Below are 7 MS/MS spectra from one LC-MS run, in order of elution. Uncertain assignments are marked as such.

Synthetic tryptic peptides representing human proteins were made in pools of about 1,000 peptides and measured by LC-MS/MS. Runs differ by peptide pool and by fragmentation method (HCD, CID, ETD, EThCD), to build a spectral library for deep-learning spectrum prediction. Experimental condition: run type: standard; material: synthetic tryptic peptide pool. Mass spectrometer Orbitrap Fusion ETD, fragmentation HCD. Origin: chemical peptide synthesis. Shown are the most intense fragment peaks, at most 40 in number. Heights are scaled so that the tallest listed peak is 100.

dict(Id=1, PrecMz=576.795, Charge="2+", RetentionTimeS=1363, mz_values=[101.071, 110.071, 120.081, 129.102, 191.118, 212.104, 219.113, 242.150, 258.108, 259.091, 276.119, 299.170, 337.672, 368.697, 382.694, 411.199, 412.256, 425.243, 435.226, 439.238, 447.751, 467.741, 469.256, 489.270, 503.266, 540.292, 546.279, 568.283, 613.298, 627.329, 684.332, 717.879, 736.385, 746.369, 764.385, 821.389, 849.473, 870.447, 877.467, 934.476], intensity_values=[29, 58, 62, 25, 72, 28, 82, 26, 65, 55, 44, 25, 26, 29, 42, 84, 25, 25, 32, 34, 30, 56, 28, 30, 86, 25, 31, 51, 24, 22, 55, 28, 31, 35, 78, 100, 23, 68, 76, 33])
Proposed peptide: AFIHASHLQE - confident
Chemical formula: C52H77N15O15 | Explained intensity: 77% | Bonds covered: 8 of 9 | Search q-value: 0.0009 | Precursor neutral mass: 1151.575 Da | Residues the ladder does not order: A1-F2
Annotation:
y2: 276.119
y5: 613.298
y6: 684.332
y7: 821.389
y7++: 411.199
y8: 934.476
y8++: 467.741
b2: 219.113
b4: 469.256
b5: 540.292
b6: 627.329
b7: 764.385
b7++: 382.694
b8: 877.467
b8++: 439.238
b9++: 503.266
y2-H2O: 258.108
y2-NH3: 259.091
b7-H2O: 746.369
a2: 191.118
a7: 736.385
a8: 849.473
precursor-NH3++: 568.283
LQ internal: 242.150
imm. Q: 101.071
imm. H: 110.071
imm. F: 120.081

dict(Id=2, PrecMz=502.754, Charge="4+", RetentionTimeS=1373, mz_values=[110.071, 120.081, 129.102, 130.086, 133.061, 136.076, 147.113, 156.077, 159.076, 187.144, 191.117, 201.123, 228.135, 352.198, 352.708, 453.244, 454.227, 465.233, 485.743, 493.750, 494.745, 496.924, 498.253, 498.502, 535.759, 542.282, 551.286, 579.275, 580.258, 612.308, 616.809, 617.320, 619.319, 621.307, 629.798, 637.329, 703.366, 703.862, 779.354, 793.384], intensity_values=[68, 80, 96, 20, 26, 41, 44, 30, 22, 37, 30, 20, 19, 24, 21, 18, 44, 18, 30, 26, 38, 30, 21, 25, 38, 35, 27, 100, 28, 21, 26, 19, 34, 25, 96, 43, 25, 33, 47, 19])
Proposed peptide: TIHTPSLTSYKAQN(deam)GSSSK - probable
Chemical formula: C85H138N24O32 | Explained intensity: 66% | Bonds covered: 11 of 18 | Precursor neutral mass: 2006.987 Da | Residues the ladder does not order: T1-H3, P5-S6, A12-Q13, G15-S18
Annotation:
y1: 147.113
y5: 465.233
y6: 580.258
y8: 779.354
y9++: 454.227
y10++: 535.759
y11++: 579.275
y12++: 629.798
b3: 352.198
b4: 453.244
b6: 637.329
b10++: 551.286
b18+++: 621.307
y1-H2O: 129.102
y1-NH3: 130.086
b6-H2O: 619.319
b10-H2O++: 542.282
a2: 187.144
precursor-H2O++++: 498.253
precursor-NH3++++: 498.502
SL internal: 201.123
imm. H: 110.071
imm. Y: 136.076

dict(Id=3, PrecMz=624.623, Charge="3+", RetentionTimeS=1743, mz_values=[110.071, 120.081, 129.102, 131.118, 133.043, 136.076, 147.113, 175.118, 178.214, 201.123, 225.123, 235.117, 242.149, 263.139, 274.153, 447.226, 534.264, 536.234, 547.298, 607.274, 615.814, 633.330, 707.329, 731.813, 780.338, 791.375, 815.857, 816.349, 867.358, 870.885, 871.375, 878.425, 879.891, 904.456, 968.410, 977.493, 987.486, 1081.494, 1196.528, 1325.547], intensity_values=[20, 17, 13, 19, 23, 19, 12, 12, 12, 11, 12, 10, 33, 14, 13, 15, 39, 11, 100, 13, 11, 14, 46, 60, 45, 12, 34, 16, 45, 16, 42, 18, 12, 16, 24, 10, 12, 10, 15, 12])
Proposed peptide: IQAPHEDLTC(cam)C(cam)PQRF - confident
Chemical formula: C79H122N24O25S2 | Explained intensity: 73% | Bonds covered: 11 of 14 | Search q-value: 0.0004 | Precursor neutral mass: 1870.847 Da | Residues the ladder does not order: P12-F15
Annotation:
y5: 707.329
y6: 867.358
y7: 968.410
y8: 1081.494
y9: 1196.528
y11++: 731.813
y12++: 780.338
y13++: 815.857
y14++: 879.891
b2: 242.149
b5: 547.298
b5++: 274.153
b7: 791.375
b8: 904.456
b11: 1325.547
y14-H2O++: 870.885
y14-NH3++: 871.375
b2-NH3: 225.123
b9-H2O: 987.486
PH internal: 235.117
imm. H: 110.071
imm. F: 120.081
imm. C(cam): 133.043
y13++ isotope: 816.349

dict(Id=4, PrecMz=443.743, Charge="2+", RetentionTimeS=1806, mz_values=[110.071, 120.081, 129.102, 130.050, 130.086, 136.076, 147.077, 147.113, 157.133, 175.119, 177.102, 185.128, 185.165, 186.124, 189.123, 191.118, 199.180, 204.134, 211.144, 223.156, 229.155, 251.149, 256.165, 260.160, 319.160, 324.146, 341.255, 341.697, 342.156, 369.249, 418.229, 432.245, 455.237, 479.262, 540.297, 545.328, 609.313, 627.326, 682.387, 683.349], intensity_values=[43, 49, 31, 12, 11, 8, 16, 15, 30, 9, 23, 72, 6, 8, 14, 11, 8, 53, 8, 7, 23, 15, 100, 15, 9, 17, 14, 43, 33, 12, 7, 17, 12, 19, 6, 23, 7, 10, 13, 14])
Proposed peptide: GFHLLDGK - confident
Chemical formula: C41H63N11O11 | Explained intensity: 54% | Bonds covered: 6 of 7 | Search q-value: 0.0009 | Precursor neutral mass: 885.471 Da | Residues the ladder does not order: G1-F2
Annotation:
y1: 147.113
y2: 204.134
y3: 319.160
y4: 432.245
y5: 545.328
y6: 682.387
y6++: 341.697
b3: 342.156
b4: 455.237
b6: 683.349
y1-H2O: 129.102
y1-NH3: 130.086
y2-H2O: 186.124
b3-H2O: 324.146
a2: 177.102
HL-CO internal: 223.156
HL internal: 251.149
HLLD internal: 479.262
imm. H: 110.071
imm. F: 120.081

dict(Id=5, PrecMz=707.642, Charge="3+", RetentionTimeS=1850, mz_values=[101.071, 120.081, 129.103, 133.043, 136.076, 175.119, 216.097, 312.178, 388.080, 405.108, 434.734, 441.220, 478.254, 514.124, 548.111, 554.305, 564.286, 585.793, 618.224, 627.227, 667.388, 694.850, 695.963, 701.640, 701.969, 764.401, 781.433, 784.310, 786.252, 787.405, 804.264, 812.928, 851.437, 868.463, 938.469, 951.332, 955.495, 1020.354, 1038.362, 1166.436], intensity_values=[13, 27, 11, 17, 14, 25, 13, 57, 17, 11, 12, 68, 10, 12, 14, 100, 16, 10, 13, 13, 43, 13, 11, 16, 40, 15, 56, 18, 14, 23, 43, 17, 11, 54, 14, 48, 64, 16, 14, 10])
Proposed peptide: C(pyrocam)DEC(cam)GKAFSQSSNLIEHR - likely
Precursor neutral mass: 2119.904 Da
Annotation:
y1: 175.119
y2: 312.178
y3: 441.220
y4: 554.305
y5: 667.388
y6: 781.433
y7: 868.463
y7++: 434.734
y8: 955.495
y8++: 478.254
y10++: 585.793
y12++: 694.850
y14++: 787.405
b3: 388.080
b4: 548.111
b7: 804.264
b8: 951.332
b9: 1038.362
b11++: 627.227
b14++: 784.310
y6-NH3: 764.401
y7-NH3: 851.437
y8-NH3: 938.469
b7-H2O: 786.252
b9-H2O: 1020.354
b11-H2O++: 618.224
precursor-H2O+++: 701.640
precursor-NH3+++: 701.969
SQ internal: 216.097
DEC(cam) internal: 405.108
imm. Q: 101.071
imm. F: 120.081
imm. C(cam): 133.043

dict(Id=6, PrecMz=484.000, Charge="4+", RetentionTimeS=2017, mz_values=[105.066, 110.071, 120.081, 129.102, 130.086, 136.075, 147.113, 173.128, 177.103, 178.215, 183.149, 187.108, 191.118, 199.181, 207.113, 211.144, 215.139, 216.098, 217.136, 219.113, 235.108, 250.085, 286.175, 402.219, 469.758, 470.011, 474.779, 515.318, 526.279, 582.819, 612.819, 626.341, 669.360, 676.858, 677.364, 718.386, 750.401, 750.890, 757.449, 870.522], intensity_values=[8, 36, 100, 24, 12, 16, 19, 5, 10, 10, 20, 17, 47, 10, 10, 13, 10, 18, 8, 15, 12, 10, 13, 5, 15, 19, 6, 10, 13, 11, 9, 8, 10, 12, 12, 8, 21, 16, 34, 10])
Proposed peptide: AFSQFSTLALHM(ox)RIHTG - probable
Chemical formula: C86H133N25O24S | Explained intensity: 46% | Bonds covered: 5 of 16 | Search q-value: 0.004 | Precursor neutral mass: 1931.971 Da | Residues the ladder does not order: A1-F2, S3-Q4, S6-T7, A9-G17
Annotation:
y9++: 526.279
y10++: 582.819
y12++: 676.858
y13++: 750.401
b2: 219.113
y13-CH4SO++: 718.386
a2: 191.118
TLA internal: 286.175
imm. H: 110.071
imm. F: 120.081
y12++ isotope: 677.364
y13++ isotope: 750.890

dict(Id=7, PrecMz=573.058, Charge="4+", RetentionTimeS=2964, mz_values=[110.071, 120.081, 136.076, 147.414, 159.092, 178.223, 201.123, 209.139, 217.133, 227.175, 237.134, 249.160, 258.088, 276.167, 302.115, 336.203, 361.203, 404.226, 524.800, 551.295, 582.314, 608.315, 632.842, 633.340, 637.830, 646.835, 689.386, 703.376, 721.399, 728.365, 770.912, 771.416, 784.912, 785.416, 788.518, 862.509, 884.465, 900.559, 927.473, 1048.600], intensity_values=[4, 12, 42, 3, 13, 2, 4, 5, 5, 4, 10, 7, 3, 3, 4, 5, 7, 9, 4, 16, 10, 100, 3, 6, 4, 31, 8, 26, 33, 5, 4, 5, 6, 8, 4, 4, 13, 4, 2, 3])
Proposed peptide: not identified
Precursor neutral mass: 2288.203 Da